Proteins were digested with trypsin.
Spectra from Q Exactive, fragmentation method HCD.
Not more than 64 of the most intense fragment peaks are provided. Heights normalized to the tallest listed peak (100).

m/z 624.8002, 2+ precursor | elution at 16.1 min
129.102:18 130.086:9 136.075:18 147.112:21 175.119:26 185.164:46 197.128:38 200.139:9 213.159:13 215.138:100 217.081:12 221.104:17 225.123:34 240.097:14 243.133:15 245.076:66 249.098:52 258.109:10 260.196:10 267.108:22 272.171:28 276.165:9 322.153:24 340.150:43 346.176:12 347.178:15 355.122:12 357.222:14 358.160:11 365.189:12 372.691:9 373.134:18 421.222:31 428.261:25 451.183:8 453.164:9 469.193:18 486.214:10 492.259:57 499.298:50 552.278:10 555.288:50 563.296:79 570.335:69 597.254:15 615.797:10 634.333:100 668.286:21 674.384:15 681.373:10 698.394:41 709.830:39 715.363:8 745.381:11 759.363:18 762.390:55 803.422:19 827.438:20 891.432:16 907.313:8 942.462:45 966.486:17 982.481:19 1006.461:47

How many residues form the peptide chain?
Number of residues: 11.

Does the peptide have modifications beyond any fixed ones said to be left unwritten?
Yes, it bears oxidation on M10.

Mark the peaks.
- 175.12: y1
- 215.14: a2
- 217.08: DE-CO internal
- 225.12: b2-H2O
- 240.10: EQ-H2O internal
- 243.13: b2
- 245.08: DE internal
- 258.11: EQ internal
- 322.15: y2
- 340.15: b3-H2O
- 355.12: DEQ-H2O internal
- 357.22: y3-CH4SO
- 358.16: b3
- 373.13: DEQ internal
- 421.22: y3
- 428.26: y4-CH4SO
- 469.19: b4-H2O
- 492.26: y4
- 499.30: y5-CH4SO
- 563.30: y5
- 570.34: y6-CH4SO
- 597.25: b5-H2O
- 615.80: parent-H2O²⁺
- 634.33: y6
- 668.29: b6-H2O
- 698.39: y7-CH4SO
- 762.39: y7
- 827.44: y8-CH4SO
- 891.43: y8
- 942.46: y9-CH4SO
- 1006.46: y9

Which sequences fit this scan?
ELDEQAAAVM[+15.9949]R
Estimated probability: 0.99

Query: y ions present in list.
y1, y2, y3, y4, y5, y6, y7, y8 and y9.

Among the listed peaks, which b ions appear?
b2 and b3.

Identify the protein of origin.
AT4g32260/F10M6_100 (PDE334, Q42139), residues 137 to 147; the same sequence is also encoded elsewhere (other genes: 1).